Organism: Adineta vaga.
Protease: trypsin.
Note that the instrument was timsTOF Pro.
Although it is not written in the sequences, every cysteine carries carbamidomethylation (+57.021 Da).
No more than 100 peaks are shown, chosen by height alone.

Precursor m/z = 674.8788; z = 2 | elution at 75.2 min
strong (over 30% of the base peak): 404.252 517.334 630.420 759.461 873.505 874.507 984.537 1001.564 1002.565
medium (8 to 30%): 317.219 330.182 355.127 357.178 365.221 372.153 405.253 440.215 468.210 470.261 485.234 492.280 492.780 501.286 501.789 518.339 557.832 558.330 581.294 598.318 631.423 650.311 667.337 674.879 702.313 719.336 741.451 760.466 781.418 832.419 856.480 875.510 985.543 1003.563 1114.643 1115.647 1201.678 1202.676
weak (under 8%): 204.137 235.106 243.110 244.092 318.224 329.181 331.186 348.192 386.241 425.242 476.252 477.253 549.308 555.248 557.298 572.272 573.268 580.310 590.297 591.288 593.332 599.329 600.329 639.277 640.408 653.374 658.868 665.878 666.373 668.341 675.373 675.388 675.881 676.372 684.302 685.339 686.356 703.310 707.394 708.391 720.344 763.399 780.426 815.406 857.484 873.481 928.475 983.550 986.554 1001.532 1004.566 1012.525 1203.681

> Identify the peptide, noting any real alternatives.
#1 FSIQNELLSLGK | 99%

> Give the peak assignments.
| m/z | ion |
|---|---|
| 204.137 | y2 +GK |
| 317.219 | y3 +L |
| 404.252 | y4 +S |
| 517.334 | y5 +L |
| 630.420 | y6 +L |
| 759.461 | y7 +E |
| 873.505 | y8 +N |
| 1001.564 | y9 +Q |
| 501.286 | y9²⁺ |
| 1114.643 | y10 +I |
| 557.832 | y10²⁺ |
| 1201.678 | y11 +S |
| 235.106 | b2 +FS |
| 348.192 | b3 +I |
| 476.252 | b4 +Q |
| 590.297 | b5 +N |
| 719.336 | b6 +E |
| 832.419 | b7 +L |
| 386.241 | y4-H2O |
| 741.451 | y7-H2O |
| 856.480 | y8-NH3 |
| 983.550 | y9-H2O |
| 984.537 | y9-NH3 |
| 492.280 | y9-H2O²⁺ |
| 549.308 | y10-NH3²⁺ |
| 330.182 | b3-H2O |
| 573.268 | b5-NH3 |
| 702.313 | b6-NH3 |
| 928.475 | b8-NH3 |
| 665.878 | parent-H2O²⁺ |
| 674.879 | parent²⁺ |
| 243.110 | int. QN |
| 244.092 | int. NE |
| 329.181 | int. SIQ |
| 357.178 | int. NEL |
| 372.153 | int. QNE |
| 470.261 | int. NELL |
| 485.234 | int. IQNE |
| 318.224 | y3+i |
| 331.186 | b3-H2O+i |
| 405.253 | y4+i |
| 492.780 | y9-H2O²⁺+i |
| 501.789 | y9²⁺+i |
| 518.339 | y5+i |
| 558.330 | y10²⁺+i |
| 631.423 | y6+i |
| 703.310 | b6-NH3+i |
| 720.344 | b6+i |
| 760.466 | y7+i |
| 857.484 | y8-NH3+i |
| 874.507 | y8+i |
| 875.510 | y8+2i |
| 985.543 | y9-NH3+i |
| 986.554 | y9-NH3+2i |
| 1002.565 | y9+i |
| 1003.563 | y9+2i |
| 1004.566 | y9+3i |
| 1115.647 | y10+i |
| 1202.676 | y11+i |
| 1203.681 | y11+2i |

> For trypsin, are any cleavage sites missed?
No, none.

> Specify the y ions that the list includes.
y2, y3, y4, y5, y6, y7, y8, y9, y10 and y11.

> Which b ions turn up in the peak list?
b2, b3, b4, b5, b6 and b7.